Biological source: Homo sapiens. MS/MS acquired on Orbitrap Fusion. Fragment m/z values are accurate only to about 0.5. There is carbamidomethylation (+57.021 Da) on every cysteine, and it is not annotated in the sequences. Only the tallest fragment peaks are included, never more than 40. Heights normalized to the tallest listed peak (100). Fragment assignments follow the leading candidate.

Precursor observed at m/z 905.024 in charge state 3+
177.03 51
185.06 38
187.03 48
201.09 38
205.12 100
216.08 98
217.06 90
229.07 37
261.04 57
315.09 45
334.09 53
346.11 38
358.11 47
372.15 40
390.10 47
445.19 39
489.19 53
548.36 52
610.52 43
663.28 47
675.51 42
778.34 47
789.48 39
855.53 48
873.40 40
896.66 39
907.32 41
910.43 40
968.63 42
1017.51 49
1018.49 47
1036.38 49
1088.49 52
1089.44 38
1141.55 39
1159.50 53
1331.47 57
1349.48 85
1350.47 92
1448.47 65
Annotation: 548.36 (y4), 663.28 (y5), 1036.38 (y8), 205.12 (b2), 334.09 (b3), 1141.55 (y19-H3PO4++), 177.03 (a2), 778.34 (y6 or b7), 907.32 (y7 or b8), 968.63 (y15++ or b16++)
Peptide candidates:
  FGESEEVEMEVES(ph)DEEDDK(+8)QEK(+8)	near certain, 98%
Modifications: phosphorylation on S13, a heavy SILAC label on K19 and a heavy SILAC label on K22
Share of listed intensity explained: 25%
Bond coverage: 5 of 21
Protein match: Splicing factor 3A subunit 1 (SF3A1, Q15459)
Observed mass: 2712.050 Da
Residues the ladder does not order: F1-G2, S4-D14, E15-D17, K19-K22